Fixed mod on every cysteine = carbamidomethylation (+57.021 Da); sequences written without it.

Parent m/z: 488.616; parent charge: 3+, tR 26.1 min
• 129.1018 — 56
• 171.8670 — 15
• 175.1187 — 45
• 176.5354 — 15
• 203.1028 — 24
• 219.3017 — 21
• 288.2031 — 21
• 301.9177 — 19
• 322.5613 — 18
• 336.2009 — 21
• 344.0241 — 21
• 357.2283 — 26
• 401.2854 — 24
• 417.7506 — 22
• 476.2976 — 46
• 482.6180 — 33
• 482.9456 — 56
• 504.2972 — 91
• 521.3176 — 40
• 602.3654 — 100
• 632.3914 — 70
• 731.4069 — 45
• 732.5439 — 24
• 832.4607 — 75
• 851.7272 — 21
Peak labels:
175.1187: y1 +R
288.2031: y2 +L
401.2854: y3 +I
602.3654: y5 +NS
731.4069: y6 +E
832.4607: y7 +T
357.2283: b3 +RTV
504.2972: b4 +F
632.3914: b5 +K
476.2976: a4
482.6180: prec-H2O^3+
482.9456: prec-NH3^3+
Proposed sequence: RTVFKTENSILR, confident
Calculated monoisotopic mass: 1462.8256 Da | Share of listed intensity explained: 66% | Protein: CTP synthase 2 (CTPS2, Q9NRF8) | Location: 454-465

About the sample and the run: Derived from Homo sapiens. Sample details: strain: HAP1; material: cells; genotype: ADO knockout, transfected with JUNB-FLAG plasmid; health: chronic myelogenous leukemia derived cell line; treatment: non-targeting control siRNA; dose: 25 nM siRNA; medium: IMDM; extract: JUNB-FLAG immunoprecipitation (Flag-Trap), Arg-C digest. Instrument: Orbitrap Eclipse (fragmentation by HCD).